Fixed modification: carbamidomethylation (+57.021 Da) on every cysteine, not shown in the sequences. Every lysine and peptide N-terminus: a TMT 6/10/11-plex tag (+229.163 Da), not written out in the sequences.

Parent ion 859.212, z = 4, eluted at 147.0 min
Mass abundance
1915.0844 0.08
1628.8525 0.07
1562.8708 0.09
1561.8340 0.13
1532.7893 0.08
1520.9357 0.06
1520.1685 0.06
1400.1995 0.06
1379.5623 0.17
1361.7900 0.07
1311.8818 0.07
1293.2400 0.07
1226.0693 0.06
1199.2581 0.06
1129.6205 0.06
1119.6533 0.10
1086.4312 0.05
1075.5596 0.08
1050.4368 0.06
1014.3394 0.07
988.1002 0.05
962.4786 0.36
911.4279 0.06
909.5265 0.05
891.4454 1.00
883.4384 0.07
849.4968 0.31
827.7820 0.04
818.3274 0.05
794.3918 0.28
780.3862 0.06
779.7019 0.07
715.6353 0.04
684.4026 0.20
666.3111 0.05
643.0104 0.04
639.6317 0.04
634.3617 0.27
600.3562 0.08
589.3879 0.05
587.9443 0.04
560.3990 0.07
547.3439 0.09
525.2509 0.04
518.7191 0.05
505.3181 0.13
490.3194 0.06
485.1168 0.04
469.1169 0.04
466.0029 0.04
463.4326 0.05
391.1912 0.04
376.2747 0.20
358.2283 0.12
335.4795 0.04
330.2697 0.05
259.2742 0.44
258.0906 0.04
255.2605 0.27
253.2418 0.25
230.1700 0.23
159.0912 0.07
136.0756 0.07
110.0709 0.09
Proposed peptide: KIQCALDREDTIIENTIAPCEEK
Probability correct: 0.90
PTMs: only the fixed ones | Chemical formula: C138[13C]12H252N35[15N]3O48S2 | Theoretical neutral mass: 3432.8201 Da | Matched intensity: 38% | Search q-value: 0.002 | From protein: Fibrillin 1 (MGAL_10B036187, A0A8B6GUZ8) | Position in protein: 1134-1156 | Neutral mass: 3432.819 Da | Order taken from the database: K1-I12, I13-N15
Peak assignments: whole tag at 230.1700 | y1 at 376.2747 | y2 at 505.3181 | y3 at 634.3617 | y4 at 794.3918 | y5 at 891.4454 | y6 at 962.4786 | y7 at 1075.5596 | b15(2+) at 1129.6205 | y11 at 1532.7893 | y12-NH3 at 1628.8525

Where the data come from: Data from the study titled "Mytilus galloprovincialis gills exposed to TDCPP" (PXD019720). The analysed material came from Mytilus galloprovincialis. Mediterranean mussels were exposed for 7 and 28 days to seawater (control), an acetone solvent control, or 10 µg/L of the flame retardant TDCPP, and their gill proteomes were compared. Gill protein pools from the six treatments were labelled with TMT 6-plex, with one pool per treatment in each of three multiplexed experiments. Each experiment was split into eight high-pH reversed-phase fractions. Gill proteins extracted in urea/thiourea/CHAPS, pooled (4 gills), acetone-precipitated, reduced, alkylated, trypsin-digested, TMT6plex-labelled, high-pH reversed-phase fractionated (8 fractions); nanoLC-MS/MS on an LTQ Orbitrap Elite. Recorded for this sample: run type: fraction series; material: gills; mixed conditions: control, solvent control (acetone) and TDCPP 10 µg/L at 7 and 28 days; extract: high pH reversed-phase peptide fraction; fraction: fraction 4. The proteins had been digested by trypsin. Measured on LTQ Orbitrap Elite.